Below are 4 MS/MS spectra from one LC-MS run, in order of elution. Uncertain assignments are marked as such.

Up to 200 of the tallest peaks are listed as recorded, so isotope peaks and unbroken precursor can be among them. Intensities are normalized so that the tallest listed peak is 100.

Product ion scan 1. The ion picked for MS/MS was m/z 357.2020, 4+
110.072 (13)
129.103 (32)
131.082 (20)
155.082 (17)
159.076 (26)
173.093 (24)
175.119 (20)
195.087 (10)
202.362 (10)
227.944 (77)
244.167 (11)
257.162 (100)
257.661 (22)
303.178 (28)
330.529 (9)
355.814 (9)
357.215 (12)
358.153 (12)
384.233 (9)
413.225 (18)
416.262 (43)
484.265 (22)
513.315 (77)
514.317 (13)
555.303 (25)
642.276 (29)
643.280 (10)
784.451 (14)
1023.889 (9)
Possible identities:
* EPERKEQLLQR, 0.80
* something unlisted, 0.20
Peak identities:
mz,ion
175.119,y1
303.178,y2
416.262,y3

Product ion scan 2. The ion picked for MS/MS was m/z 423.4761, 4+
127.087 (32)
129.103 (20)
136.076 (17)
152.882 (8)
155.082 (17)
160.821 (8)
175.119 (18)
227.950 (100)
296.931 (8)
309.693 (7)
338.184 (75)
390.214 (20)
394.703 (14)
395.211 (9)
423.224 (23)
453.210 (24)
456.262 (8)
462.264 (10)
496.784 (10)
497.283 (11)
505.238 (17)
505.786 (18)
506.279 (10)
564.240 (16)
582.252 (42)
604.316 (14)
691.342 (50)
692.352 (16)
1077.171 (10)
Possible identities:
* TKHKLDVTSVEDYR, 0.90
Peak identities:
mz,ion
175.119,y1
338.184,y2
453.210,y3
582.252,y4
505.786,b9^2
564.240,y4-H2O
496.784,b9-H2O^2
136.076,Y immonium
497.283,b9-H2O^2 13C

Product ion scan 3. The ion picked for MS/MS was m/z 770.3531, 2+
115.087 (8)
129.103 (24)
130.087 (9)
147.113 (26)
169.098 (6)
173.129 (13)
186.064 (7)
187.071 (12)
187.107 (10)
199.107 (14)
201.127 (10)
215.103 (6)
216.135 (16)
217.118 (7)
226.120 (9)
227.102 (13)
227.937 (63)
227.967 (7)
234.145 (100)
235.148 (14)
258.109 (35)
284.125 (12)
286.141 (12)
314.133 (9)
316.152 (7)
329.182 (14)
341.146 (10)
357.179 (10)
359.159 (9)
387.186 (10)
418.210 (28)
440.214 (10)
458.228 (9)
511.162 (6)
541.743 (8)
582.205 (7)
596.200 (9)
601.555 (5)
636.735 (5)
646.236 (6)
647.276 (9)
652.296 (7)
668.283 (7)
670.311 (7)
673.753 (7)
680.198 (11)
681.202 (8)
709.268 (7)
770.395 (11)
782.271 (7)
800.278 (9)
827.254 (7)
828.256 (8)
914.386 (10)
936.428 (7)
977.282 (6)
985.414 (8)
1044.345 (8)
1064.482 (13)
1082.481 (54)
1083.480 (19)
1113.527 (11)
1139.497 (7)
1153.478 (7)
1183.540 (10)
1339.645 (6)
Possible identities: no confident match

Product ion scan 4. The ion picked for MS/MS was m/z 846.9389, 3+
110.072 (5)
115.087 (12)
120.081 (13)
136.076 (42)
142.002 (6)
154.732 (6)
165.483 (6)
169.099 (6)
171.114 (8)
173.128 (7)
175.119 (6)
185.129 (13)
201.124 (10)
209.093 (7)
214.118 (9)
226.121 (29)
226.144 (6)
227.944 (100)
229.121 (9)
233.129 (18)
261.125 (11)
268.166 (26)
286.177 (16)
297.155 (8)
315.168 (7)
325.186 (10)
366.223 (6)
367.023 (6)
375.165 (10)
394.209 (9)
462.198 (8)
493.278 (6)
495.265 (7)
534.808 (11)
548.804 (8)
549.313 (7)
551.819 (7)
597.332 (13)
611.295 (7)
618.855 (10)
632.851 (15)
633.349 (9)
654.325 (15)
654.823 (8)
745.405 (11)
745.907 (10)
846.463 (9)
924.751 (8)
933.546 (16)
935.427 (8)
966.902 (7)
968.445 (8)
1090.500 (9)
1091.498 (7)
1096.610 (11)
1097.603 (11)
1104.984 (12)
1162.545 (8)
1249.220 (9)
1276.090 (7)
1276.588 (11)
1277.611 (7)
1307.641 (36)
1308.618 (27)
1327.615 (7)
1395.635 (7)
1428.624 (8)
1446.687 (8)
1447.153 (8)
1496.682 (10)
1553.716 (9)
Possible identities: no reliable match

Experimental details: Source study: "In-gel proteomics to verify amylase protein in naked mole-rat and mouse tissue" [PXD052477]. The study's record names Mus musculus and Heterocephalus glaber. Cleaved with trypsin. Instrument: Orbitrap Exploris 480, HCD.